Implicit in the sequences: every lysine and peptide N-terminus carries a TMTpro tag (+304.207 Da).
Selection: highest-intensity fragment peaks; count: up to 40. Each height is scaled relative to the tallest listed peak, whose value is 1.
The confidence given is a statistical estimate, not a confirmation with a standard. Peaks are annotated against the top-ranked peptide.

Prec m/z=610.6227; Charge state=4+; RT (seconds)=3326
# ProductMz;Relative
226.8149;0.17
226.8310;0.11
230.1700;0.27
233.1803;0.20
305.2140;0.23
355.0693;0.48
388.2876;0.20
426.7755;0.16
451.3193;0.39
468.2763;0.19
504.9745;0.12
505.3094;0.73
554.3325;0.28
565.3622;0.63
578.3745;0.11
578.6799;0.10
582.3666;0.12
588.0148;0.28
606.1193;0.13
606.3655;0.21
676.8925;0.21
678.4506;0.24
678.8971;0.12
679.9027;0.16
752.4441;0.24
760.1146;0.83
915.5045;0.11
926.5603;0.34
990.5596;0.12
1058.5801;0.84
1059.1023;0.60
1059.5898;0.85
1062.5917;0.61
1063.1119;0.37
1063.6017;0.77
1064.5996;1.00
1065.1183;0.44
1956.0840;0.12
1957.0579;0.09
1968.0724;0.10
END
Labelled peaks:
451.32 → y1
565.36 → y2
678.45 → y3
926.56 → y5
426.78 → b2 2+
505.31 → b5 3+
554.33 → b6 3+
588.01 → b7 3+
606.12 → precursor-H2O 4+
606.37 → precursor-NH3 4+
305.21 → tag ion
Plausible peptides:
  KDKNDFTLNK, 99%
PTMs: only the fixed ones
Chemical formula: C85[13C]28H187N19[15N]8O30
Calculated mass: 2438.4639 Da
Matched intensity: 27%
Cleavages seen: 6 of 9
Organism: Bdellovibrio bacteriovorus

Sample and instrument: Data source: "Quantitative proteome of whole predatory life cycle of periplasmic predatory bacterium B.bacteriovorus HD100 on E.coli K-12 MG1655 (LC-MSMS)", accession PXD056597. Sample organism: Bdellovibrio bacteriovorus HD100. The sample: strain: HD100 and K-12 MG1655; material: cell pellet; genotype: wild type; medium: Ca/HEPES buffer. Enzymatic digestion was performed using trypsin. The peptides were measured on Orbitrap Fusion Lumos.